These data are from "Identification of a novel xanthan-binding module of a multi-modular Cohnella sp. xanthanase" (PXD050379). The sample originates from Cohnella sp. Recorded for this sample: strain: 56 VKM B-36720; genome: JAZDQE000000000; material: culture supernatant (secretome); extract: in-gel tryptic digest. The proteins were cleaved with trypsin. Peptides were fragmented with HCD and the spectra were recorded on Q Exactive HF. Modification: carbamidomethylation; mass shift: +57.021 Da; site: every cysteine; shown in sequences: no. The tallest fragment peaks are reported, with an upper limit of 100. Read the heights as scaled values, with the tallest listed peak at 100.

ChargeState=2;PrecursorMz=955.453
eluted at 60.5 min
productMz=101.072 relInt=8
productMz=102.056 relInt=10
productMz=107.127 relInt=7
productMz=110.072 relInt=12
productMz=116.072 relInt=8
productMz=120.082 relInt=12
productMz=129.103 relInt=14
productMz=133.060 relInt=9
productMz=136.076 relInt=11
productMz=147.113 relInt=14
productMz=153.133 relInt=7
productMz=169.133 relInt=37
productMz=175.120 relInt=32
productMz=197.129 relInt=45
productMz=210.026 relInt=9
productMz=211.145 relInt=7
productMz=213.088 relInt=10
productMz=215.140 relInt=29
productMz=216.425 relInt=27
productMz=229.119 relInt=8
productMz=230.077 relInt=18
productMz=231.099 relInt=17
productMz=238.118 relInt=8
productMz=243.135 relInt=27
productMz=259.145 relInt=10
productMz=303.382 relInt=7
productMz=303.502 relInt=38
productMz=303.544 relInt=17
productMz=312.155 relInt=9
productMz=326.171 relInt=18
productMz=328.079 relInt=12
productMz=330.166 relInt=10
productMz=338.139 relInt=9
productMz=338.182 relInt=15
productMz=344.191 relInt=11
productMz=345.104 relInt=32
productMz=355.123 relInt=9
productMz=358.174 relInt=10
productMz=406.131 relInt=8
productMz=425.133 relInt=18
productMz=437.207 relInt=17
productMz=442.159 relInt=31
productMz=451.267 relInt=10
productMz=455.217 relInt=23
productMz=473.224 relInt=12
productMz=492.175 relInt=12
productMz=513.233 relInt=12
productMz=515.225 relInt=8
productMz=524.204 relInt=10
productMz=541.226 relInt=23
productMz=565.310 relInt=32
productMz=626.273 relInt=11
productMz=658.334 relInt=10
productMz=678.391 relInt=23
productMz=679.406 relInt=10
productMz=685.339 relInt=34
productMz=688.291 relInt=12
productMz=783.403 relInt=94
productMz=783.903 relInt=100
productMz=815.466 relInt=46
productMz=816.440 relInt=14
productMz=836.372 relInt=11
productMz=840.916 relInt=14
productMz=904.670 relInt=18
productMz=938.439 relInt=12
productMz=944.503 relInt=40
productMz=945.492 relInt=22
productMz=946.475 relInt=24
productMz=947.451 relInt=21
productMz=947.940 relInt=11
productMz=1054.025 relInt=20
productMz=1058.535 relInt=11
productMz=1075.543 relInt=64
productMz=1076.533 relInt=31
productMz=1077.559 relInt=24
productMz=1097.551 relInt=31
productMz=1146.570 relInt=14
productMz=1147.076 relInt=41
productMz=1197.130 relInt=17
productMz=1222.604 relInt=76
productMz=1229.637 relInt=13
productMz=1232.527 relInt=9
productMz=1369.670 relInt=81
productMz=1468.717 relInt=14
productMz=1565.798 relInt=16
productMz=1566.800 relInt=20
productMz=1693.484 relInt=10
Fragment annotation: {"y1": 175.120, "y2": 338.182, "y3": 451.267, "y4": 565.310, "y5": 678.391, "y6": 815.466, "y7": 944.503, "y8": 1075.543, "y9": 1222.604, "y10": 1369.670, "y10++": 685.339, "y11": 1468.717, "y12": 1565.798, "y12++": 783.403, "y13++": 840.916, "b2": 230.077, "b3": 345.104, "b4": 442.159, "b5": 541.226, "b6": 688.291, "b10": 1232.527, "b3-NH3": 328.079, "b4-NH3": 425.133, "b5-NH3": 524.204, "a5": 513.233, "PV-CO internal": 169.133, "PV internal": 197.129, "DP internal": 213.088, "DPV internal": 312.155, "immonium E": 102.056, "immonium H": 110.072, "immonium F": 120.082, "immonium Y": 136.076, "y12++ iso1": 783.903, "y12 iso1": 1566.800}
Interpretation: DNDPVFFMEHLNLYR
Reliability: 0.99
Mods: none | Matched intensity: 57% | Precursor neutral mass: 1908.891 Da